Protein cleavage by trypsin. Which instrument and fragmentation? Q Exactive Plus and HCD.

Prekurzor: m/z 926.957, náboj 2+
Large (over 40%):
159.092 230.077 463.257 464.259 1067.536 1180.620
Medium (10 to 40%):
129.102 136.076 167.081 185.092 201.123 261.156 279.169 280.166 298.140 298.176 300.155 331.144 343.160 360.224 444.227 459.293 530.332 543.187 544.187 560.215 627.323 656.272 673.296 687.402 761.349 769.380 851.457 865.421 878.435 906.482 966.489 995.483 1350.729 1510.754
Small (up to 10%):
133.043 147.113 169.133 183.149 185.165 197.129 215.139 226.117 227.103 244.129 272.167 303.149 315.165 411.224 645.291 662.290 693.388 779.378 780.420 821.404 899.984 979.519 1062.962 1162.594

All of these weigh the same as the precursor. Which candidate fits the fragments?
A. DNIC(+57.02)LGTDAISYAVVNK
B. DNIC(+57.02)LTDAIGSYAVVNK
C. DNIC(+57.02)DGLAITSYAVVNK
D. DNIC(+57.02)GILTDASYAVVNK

Candidate D. b and y ions matched: 13 for A, 11 for B, 11 for C and 17 for D.

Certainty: very high, 99%
Explained peaks:
129.102	y1-H2O
133.043	immonium C(cam)
136.076	immonium Y
147.113	y1
197.129	int. LT-H2O
215.139	int. LT
230.077	b2
244.129	y2-NH3
261.156	y2
315.165	a3
331.144	int. IC(+57.02)G
343.160	b3
360.224	y3
444.227	int. IC(+57.02)GI
459.293	y4
530.332	y5
543.187	b5-NH3
560.215	b5
656.272	b6-NH3
673.296	b6
693.388	y6
780.420	y7
851.457	y8
966.489	y9
1067.536	y10
1180.620	y11
1350.729	y13
1510.754	y14